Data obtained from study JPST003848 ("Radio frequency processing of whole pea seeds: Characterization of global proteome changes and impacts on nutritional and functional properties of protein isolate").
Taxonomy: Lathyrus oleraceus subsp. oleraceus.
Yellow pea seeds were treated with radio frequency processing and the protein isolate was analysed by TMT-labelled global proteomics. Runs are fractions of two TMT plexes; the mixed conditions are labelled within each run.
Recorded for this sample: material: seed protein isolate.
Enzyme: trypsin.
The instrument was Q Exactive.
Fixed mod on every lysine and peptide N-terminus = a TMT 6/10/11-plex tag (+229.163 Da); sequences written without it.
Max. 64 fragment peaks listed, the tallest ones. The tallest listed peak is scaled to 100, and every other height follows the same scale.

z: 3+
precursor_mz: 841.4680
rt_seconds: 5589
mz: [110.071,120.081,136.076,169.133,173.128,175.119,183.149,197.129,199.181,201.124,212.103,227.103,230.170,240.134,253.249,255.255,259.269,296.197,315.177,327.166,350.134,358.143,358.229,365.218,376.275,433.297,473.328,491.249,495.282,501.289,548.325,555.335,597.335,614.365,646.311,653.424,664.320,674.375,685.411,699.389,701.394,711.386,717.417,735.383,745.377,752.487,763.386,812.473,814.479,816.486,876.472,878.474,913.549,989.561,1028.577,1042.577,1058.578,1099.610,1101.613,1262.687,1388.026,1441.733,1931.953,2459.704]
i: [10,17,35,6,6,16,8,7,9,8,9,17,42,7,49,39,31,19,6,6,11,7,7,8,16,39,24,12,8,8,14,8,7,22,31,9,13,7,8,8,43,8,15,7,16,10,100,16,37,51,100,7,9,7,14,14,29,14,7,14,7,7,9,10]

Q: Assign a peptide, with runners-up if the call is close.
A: EM(ox)ASVLLSALYADVISPTQIR (high)

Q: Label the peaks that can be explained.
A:
136.076 → immonium Y
173.128 → int(LS-CO)
175.119 → y1
201.124 → int(LS)
230.170 → whole tag
327.166 → int(PTQ)
350.134 → int(YAD)
597.335 → y5-NH3
614.365 → y5
646.311 → b4-H2O
664.320 → b4
699.389 → b5-CH4SO
701.394 → y6
745.377 → b5-H2O
763.386 → b5
812.473 → b6-CH4SO
814.479 → y7
876.472 → b6
913.549 → y8
989.561 → b7
1028.577 → y9
1058.578 → b8-H2O
1099.610 → y10
1262.687 → y11

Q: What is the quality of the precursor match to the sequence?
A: Calculated m/z: 841.4628; error: +6.2 ppm.

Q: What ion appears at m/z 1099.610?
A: m/z 1099.610 is identified as y10, representing the last 10 residues (ADVISPTQIR), charge 1+.

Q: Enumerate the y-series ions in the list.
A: y1, y5, y6, y7, y8, y9, y10 and y11.